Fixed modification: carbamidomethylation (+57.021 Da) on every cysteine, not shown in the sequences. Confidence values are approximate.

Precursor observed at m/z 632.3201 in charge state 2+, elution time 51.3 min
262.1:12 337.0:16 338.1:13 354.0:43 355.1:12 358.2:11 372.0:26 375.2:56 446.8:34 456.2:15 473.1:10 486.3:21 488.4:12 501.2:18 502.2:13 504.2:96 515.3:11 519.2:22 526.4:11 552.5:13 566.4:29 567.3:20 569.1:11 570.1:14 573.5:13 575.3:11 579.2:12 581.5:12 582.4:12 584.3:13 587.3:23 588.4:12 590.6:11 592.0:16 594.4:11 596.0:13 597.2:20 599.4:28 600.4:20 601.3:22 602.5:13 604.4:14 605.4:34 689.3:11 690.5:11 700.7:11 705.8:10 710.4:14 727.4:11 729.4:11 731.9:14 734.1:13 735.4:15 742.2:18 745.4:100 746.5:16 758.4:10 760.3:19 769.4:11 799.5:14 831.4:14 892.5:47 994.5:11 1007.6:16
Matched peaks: 262.1 is y2; 354.0 is b3-H2O; 358.2 is y3-NH3; 372.0 is b3; 375.2 is y3; 446.8 is y7(2+); 501.2 is b4-H2O; 504.2 is y4; 519.2 is b4; 727.4 is y6-H2O; 745.4 is y6; 746.5 is y6 iso1; 760.3 is b6; 892.5 is y7; 1007.6 is y8
Putative peptide: (fo)-NNDFKLELSR (0.85)
Modifications: formylation on the N-terminus; Formula: C54H86N16O19; Calculated monoisotopic mass: 1262.6255 Da; Explained intensity: 42%; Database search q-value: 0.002; Residues whose order the peaks leave open: N1-N2, K5-L6, S9-R10

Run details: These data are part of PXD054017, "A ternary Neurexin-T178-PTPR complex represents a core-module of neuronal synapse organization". The study's record names Mus musculus and Rattus norvegicus. Recorded for this sample: material: brain membrane fraction; treatment: affinity purification with anti-NXPH3; method: Orbitrap Elite, CID top10. Cleaved with trypsin. Ion dissociation was performed by CID. Expect fragment mass errors of up to 0.5 m/z.